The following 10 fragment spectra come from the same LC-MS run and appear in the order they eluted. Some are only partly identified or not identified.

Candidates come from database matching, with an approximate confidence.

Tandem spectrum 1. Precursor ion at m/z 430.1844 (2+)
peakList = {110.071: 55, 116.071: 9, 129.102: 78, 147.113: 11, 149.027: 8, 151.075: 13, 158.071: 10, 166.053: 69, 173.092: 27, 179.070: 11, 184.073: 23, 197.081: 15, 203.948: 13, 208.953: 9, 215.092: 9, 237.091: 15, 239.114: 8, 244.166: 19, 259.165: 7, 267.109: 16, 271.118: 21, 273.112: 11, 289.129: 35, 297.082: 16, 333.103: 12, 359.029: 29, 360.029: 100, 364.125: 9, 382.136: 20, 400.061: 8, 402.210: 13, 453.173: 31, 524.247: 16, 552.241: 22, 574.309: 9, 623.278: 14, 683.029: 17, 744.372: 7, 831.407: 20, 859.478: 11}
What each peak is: 166.053 (y1 +M(+15.99)), 237.091 (y2 +A), 267.109 (b2 +HE), 382.136 (b3 +D), 453.173 (b4 +A), 552.241 (b5 +V), 623.278 (b6 +A), 173.092 (y2-CH4SO), 364.125 (b3-H2O), 239.114 (a2), 524.247 (a5), 110.071 (Imm-H)
Putative peptide: HEDAVAAM(+15.99) (prob. 99%)
Chemical formula: C34H54N10O14S
Neutral mass: 858.354 Da

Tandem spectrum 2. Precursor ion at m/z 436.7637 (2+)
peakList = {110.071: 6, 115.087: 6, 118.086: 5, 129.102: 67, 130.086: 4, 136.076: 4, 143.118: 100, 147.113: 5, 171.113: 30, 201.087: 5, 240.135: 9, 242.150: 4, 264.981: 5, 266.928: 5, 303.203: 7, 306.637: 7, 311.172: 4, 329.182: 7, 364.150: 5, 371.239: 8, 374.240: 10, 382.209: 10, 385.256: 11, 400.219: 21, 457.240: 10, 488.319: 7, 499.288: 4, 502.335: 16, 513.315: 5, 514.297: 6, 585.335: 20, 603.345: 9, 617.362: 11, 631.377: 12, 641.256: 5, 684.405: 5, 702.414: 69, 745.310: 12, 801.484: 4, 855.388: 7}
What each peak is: 118.086 (y1 +V), 303.203 (y3 +GK), 374.240 (y4 +A), 502.335 (y5 +K), 631.377 (y6 +E), 702.414 (y7 +A), 801.484 (y8 +V), 171.113 (b2 +AV), 242.150 (b3 +A), 499.288 (b5 +EK), 684.405 (y7-H2O), 143.118 (a2), 201.087 (internal AE), 311.172 (internal AEK-H2O), 329.182 (internal AEK), 385.256 (internal KAGK), 400.219 (internal AEKA)
Putative peptide: AVAEKAGKV (prob. 98%)
Chemical formula: C38H69N11O12
Neutral mass: 871.513 Da

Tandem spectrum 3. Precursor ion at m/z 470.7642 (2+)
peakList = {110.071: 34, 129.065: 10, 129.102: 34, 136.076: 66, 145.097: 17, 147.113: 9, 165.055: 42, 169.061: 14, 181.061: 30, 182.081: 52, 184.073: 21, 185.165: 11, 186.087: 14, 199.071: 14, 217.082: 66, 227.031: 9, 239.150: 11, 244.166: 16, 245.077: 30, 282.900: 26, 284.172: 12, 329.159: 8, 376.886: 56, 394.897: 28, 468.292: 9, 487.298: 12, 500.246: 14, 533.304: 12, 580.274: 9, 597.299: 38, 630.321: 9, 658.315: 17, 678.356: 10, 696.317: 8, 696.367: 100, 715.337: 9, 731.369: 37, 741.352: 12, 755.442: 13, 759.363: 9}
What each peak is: 147.113 (y1 +K), 284.172 (y2 +H), 468.292 (y4 +AL), 755.442 (y7 +SSL), 186.087 (b2 +GQ), 129.102 (y1-H2O), 169.061 (b2-NH3), 110.071 (Imm-H)
Putative peptide: GQSSLALHK (prob. 90%)
Chemical formula: C40H69N13O13
Neutral mass: 939.514 Da
Another precursor seems to contribute: DEVRTGTY, 2+, precursor 470.72. Ions: 182.081 (y1), 245.077 (b2), 500.246 (b4), 597.299 (y5), 658.315 (b6), 696.367 (y6), 759.363 (b7)

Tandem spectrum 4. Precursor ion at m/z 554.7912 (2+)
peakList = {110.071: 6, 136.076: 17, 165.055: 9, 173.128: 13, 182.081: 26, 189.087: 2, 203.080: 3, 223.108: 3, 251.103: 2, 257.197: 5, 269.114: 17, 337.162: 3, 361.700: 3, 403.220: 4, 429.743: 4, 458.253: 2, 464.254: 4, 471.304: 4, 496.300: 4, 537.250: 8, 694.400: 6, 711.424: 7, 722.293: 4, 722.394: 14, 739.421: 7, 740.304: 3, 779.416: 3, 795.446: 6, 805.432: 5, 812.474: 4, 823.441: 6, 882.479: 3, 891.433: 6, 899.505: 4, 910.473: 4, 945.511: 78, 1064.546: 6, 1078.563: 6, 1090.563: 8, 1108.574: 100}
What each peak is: 182.081 (y1 +Y), 269.114 (y2 +S), 739.421 (b6), 464.254 (b8++ +TS), 251.103 (y2-H2O), 891.433 (y7-NH3), 496.300 (b4-NH3), 722.394 (b6-NH3), 361.700 (b6-NH3++), 823.441 (b7-NH3), 910.473 (b8-NH3), 173.128 (a2), 711.424 (a6), 1108.574 (precursor), 136.076 (Imm-Y)
Putative peptide: SLRRPETSY (prob. 90%)
Chemical formula: C47H77N15O16
Neutral mass: 1107.568 Da

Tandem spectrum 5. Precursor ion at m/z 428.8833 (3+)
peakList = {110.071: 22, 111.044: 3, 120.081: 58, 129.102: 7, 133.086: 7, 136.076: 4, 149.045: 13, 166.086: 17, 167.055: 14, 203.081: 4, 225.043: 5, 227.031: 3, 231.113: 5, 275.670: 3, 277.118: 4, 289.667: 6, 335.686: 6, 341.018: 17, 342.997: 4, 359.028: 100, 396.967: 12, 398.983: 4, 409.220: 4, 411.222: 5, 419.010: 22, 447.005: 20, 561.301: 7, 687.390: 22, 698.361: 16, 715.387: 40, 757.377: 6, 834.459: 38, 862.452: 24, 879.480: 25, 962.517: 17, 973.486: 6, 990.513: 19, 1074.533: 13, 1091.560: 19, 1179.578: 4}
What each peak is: 166.086 (y1 +F), 289.667 (b4++), 715.387 (b5 +H), 862.452 (b6 +F), 990.513 (b7 +Q), 277.118 (y2-H2O), 561.301 (b4-NH3), 698.361 (b5-NH3), 973.486 (b7-NH3), 687.390 (a5), 834.459 (a6), 962.517 (a7), 110.071 (Imm-H), 120.081 (Imm-F)
Putative peptide: RQRHHFQEF (prob. 99%)
Chemical formula: C57H81N21O14
Neutral mass: 1283.628 Da

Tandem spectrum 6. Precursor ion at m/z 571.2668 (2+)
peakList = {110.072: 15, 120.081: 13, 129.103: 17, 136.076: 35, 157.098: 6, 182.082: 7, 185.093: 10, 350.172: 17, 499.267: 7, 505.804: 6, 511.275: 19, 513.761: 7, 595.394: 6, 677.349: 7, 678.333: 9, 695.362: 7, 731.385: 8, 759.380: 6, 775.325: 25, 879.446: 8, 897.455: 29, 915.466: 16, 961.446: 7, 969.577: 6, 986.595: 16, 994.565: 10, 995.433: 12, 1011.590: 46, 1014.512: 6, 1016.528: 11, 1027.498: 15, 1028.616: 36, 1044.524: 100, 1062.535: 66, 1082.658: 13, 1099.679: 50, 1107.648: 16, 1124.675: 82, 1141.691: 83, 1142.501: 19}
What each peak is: 182.082 (y1 +Y), 499.267 (b4), 759.380 (b6 +PY), 731.385 (a6), 136.076 (Imm-Y)
Putative peptide: VQRDPYSNY (prob. 90%)
Chemical formula: C50H72N14O17
Neutral mass: 1140.519 Da

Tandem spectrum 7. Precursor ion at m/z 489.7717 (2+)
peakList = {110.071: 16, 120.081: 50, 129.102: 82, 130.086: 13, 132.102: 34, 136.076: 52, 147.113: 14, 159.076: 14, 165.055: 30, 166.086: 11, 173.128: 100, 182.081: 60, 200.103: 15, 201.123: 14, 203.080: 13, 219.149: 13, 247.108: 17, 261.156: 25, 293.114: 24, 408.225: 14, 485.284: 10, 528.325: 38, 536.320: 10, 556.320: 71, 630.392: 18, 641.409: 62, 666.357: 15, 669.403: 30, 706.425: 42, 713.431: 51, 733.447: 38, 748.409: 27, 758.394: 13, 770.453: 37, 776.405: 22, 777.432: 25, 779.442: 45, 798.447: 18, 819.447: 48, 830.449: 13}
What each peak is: 132.102 (y1 +L), 666.357 (y6), 779.442 (y7 +L), 200.103 (b2 +AQ), 776.405 (b7), 758.394 (b7-H2O), 748.409 (a7), 136.076 (Imm-Y)
Putative peptide: AQLRYGSAL (prob. 99%)
Chemical formula: C43H71N13O13
Neutral mass: 977.529 Da

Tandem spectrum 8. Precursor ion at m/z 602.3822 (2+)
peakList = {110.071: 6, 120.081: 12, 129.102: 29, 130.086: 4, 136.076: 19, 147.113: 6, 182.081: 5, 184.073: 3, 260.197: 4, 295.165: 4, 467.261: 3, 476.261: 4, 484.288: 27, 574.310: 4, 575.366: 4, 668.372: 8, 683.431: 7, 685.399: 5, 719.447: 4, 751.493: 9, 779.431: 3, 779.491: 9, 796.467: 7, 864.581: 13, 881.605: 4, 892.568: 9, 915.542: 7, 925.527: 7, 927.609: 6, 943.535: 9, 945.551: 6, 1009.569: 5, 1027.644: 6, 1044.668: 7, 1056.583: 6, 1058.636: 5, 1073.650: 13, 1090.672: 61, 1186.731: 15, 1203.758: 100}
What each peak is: -
Putative peptide: no confident match
Neutral mass: 1202.750 Da
Several fragments fit a peptide of similar m/z: RVLDPSKFLK, 2+, precursor 601.87. Ions: 147.113 (y1), 260.197 (y2), 484.288 (b4), 668.372 (b6), 719.447 (y6), 796.467 (b7), 943.535 (b8)

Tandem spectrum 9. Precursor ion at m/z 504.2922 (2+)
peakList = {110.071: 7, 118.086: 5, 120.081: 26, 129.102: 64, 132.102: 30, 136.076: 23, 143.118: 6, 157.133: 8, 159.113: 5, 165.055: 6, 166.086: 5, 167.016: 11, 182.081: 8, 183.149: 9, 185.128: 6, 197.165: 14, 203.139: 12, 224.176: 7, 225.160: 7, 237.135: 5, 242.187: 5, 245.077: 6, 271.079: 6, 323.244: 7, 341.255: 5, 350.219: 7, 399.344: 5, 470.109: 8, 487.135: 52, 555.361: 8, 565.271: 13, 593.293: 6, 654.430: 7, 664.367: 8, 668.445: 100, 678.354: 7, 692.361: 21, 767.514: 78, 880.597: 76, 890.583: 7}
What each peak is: 132.102 (y1 +L), 203.139 (y2 +A), 593.293 (b5), 692.361 (b6 +V), 185.128 (y2-H2O), 664.367 (a6), 136.076 (Imm-Y)
Putative peptide: KVYDSVLAL (prob. 90%)
Chemical formula: C47H78N10O14
Neutral mass: 1006.570 Da

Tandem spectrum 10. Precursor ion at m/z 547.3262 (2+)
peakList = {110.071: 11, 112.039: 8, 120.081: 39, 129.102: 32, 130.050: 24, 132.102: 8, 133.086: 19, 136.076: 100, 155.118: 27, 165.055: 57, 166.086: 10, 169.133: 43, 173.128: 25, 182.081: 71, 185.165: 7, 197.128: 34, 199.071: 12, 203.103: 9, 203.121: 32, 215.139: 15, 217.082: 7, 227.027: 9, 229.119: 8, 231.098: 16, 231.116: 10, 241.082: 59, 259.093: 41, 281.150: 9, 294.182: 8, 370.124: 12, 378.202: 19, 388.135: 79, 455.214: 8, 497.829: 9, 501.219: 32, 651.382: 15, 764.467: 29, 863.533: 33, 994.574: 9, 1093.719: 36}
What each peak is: 182.081 (y1 +Y), 281.150 (y2 +V), 651.382 (y5 +LRT), 764.467 (y6 +I), 863.533 (y7 +V), 994.574 (y8 +M), 231.116 (b2 +VM), 203.121 (a2), 136.076 (Imm-Y)
Putative peptide: VMVILRTVY (prob. 99%)
Chemical formula: C51H88N12O12S
Neutral mass: 1092.638 Da

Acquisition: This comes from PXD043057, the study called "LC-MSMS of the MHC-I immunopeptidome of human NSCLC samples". This sample is of Homo sapiens origin. Conditions of this sample: material: lung tumor tissue; clinical group: non-small cell lung carcinoma; extract: MHC class I immunoprecipitation (W6/32), eluted peptides. The workflow contained no protease digestion step. Instrument used: orbitrap.